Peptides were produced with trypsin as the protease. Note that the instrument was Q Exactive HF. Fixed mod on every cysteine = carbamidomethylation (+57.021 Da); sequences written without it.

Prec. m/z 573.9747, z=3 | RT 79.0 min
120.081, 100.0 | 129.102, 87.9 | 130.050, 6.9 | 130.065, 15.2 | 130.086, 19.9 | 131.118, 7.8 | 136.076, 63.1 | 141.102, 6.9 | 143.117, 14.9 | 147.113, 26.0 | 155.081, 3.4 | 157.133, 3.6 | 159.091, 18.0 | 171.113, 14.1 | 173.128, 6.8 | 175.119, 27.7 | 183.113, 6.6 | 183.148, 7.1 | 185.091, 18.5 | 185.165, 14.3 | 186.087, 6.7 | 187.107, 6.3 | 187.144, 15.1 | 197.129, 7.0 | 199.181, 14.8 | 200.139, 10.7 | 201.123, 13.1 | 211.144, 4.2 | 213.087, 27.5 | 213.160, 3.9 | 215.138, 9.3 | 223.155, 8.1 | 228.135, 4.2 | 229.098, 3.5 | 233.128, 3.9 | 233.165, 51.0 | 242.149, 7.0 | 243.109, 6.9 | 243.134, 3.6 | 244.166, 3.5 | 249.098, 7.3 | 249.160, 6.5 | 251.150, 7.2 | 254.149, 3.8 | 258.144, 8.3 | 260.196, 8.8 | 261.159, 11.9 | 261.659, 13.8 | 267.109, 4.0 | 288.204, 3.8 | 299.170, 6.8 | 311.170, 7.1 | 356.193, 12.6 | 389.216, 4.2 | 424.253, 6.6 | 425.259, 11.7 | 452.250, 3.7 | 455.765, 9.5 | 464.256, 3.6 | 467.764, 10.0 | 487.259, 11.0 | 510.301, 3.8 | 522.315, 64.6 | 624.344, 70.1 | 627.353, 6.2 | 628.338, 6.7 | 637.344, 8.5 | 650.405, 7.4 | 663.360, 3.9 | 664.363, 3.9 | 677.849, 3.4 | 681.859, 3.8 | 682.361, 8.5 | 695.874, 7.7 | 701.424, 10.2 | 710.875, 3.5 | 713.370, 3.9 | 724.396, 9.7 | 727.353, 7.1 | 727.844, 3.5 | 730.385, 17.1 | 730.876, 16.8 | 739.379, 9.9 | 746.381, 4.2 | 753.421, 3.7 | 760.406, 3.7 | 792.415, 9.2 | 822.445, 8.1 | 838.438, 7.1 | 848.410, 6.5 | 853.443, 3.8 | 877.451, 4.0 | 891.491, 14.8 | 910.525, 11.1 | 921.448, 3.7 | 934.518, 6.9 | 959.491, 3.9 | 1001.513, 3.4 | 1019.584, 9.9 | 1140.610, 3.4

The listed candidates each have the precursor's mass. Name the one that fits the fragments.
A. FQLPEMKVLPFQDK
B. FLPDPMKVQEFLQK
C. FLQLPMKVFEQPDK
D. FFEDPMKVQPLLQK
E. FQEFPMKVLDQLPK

B fits best.

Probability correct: 99%
Fragment assignments:
y_1	147.113
y_5	664.363
y_6	792.415
y_7	891.491
y_8	1019.584
y_8++	510.301
y_10++	624.344
y_11++	681.859
y_12++	730.385
y_12+++	487.259
b_2	261.159
y_1-H2O	129.102
y_1-NH3	130.086
y_2-NH3	258.144
a_2	233.165
int. FLQ	389.216
imm F	120.081